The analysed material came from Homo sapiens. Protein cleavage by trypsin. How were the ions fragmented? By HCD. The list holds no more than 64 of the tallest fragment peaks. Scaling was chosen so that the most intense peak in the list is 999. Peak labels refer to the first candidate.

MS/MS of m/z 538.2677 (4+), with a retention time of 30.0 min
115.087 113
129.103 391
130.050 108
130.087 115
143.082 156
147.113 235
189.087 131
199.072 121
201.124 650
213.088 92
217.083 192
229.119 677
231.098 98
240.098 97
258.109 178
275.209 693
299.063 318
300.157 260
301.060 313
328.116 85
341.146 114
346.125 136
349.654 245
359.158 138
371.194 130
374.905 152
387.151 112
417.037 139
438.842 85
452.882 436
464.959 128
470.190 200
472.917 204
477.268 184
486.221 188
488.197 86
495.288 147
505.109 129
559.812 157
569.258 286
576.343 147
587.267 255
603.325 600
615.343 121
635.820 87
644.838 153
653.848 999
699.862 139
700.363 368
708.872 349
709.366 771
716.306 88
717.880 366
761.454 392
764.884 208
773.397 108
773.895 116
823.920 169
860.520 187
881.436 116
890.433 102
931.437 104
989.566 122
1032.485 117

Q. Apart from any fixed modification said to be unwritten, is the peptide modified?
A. None.

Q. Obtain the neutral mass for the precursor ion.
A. That works out to 2149.042 Da: (m/z − 1.00728) × 4.

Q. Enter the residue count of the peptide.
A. The peptide is 20 residues long.

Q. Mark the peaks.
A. 147.113 -> y1, 275.209 -> y2, 477.268 -> y4, 761.454 -> y7, 860.520 -> y8, 989.566 -> y9, 495.288 -> y9++, 559.812 -> y10++, 603.325 -> y11++, 653.848 -> y12++, 717.880 -> y13++, 890.433 -> y16++, 229.119 -> b2, 300.157 -> b3, 371.194 -> b4, 486.221 -> b5, 587.267 -> b6, 716.306 -> b7, 129.103 -> y1-H2O, 130.087 -> y1-NH3, 644.838 -> y12-H2O++, 708.872 -> y13-H2O++, 709.366 -> y13-NH3++, 773.397 -> y14-H2O++, 823.920 -> y15-H2O++, 881.436 -> y16-H2O++, 569.258 -> b6-H2O, 201.124 -> a2, 115.087 -> int. AA-CO, 143.082 -> int. AA, 189.087 -> int. TS, 199.072 -> int. DT-H2O, 213.088 -> int. TE-H2O, 217.083 -> int. DT, 231.098 -> int. TE, 240.098 -> int. EQ-H2O, 258.109 -> int. EQ, 328.116 -> int. DTE-H2O, 341.146 -> int. TEQ-H2O, 346.125 -> int. DTE, 359.158 -> int. TEQ, 387.151 -> int. EAAD, 773.895 -> y14-H2O++ isotope

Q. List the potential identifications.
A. VEAADTEQTSEEVGKVSDKK, confident